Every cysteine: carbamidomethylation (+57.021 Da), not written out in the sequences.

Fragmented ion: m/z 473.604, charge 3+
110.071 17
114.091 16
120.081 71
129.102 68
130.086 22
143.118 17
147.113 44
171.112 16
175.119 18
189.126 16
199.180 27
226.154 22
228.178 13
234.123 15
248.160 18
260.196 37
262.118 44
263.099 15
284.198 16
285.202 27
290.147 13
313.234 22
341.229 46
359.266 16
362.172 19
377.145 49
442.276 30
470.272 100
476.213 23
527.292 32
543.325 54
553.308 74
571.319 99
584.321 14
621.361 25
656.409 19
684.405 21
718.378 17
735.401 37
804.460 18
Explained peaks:
147.11 y1+
260.20 y2+
359.27 y3+
621.36 y5+
735.40 y6+
341.23 b3+
470.27 b4+
571.32 b5+
684.41 b6+
129.10 y1-H2O+
130.09 y1-NH3+
718.38 y6-NH3+
553.31 b5-H2O+
313.23 a3+
442.28 a4+
543.33 a5+
656.41 a6+
234.12 internal NF-CO
262.12 internal NF
362.17 internal FDV
377.15 internal NFD
476.21 internal NFDV
120.08 imm. F
Plausible peptides:
1. RALETLNFDVIK 99%
Modifications: none
Formula: C64H107N17O19
Theoretical neutral mass: 1417.7929 Da
Backbone bonds with an ion: 8 of 11

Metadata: Sample conditions: run type: standard. Spectra were acquired by HCD fragmentation. Material: synthetic peptides.